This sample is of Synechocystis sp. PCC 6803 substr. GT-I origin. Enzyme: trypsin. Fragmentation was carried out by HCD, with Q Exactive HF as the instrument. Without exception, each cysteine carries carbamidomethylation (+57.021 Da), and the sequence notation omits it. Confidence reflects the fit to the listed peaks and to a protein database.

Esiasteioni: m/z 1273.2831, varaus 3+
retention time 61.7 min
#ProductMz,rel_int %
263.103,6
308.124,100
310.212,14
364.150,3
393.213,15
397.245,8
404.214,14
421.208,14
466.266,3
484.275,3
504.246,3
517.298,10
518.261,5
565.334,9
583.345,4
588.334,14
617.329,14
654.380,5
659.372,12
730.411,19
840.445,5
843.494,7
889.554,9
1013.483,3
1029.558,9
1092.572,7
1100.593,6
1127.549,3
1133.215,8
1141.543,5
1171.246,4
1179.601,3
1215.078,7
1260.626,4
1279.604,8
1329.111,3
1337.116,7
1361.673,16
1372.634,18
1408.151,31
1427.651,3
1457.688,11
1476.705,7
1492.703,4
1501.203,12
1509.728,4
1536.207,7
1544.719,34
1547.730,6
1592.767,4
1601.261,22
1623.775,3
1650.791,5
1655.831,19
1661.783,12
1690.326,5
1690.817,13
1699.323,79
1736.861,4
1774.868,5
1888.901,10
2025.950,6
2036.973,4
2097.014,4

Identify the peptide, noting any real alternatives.
SGYIPVISSVAADEFGQAHNINADTCAGELAAALGAEK
Estimated confidence: 99%
Runners-up: n/a

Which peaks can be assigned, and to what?
y4+ 404.214, y5+ 517.298, y6+ 588.334, y7+ 659.372, y9+ 843.494, y11+ 1029.558, y12+ 1100.593, y14+ 1361.673, y15+ 1476.705, y16+ 1547.730, y17+ 1661.783, y18+ 1774.868, y19+ 1888.901, y20+ 2025.950, y20++ 1013.483, y21+ 2097.014, y23++ 1141.543, y24++ 1215.078, y26++ 1337.116, y27++ 1372.634, y28++ 1408.151, y29++ 1457.688, y30++ 1501.203, y32++ 1601.261, y33++ 1650.791, y34++ 1699.323, b3+ 308.124, b4+ 421.208, b5+ 518.261, b6+ 617.329, b7+ 730.411, b25++ 1279.604, b30++ 1544.719, y34-H2O++ 1690.326, y34-NH3++ 1690.817, b22-NH3++ 1127.549, b30-NH3++ 1536.207, a4+ 393.213, internal IPV 310.212, internal PVIS 397.245, internal PVISS 484.275, internal PVISSV 583.345

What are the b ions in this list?
b3, b4, b5, b6, b7, b25 and b30.

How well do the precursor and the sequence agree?
Calc. m/z 1273.2828, error +0.3 ppm.